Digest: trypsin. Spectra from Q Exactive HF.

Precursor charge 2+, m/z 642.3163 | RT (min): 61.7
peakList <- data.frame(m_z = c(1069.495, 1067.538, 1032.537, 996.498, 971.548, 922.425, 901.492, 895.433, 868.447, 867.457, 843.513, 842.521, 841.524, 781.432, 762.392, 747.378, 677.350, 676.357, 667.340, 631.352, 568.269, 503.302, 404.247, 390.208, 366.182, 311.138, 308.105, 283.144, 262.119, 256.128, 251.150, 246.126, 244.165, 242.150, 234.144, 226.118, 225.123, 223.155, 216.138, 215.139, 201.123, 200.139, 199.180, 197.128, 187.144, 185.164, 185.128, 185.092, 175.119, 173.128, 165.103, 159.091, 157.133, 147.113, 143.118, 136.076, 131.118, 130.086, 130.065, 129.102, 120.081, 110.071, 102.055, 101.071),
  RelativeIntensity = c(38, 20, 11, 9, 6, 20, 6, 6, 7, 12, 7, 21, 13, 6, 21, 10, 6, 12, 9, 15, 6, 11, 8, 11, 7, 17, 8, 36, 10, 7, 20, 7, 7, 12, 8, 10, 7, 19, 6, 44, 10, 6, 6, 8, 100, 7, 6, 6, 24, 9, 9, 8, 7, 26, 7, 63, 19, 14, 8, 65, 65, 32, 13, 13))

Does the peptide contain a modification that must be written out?
Yes. Modification entry: carbamidomethylation on C4.

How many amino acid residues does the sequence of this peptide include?
The peptide is 10 residues long.

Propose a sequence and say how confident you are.
TIFC(+57.02)MQLSQR
Match confidence: near certain, 99%
Other possibilities: nothing close

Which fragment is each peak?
{"y(1)": 175.119, "y(3)": 390.208, "y(5)": 631.352, "y(6)": 762.392, "y(7)": 922.425, "y(8)": 1069.495, "b(2)": 215.139, "b(2)-H2O": 197.128, "a(2)": 187.144, "imm. Q": 101.071, "imm. F": 120.081}
Probably co-isolated: TLAESLVTEYR/2 at m/z 641.34, with y(4) 568.269, y(5) 667.340, y(7) 867.457, y(8) 996.498, y(9) 1067.538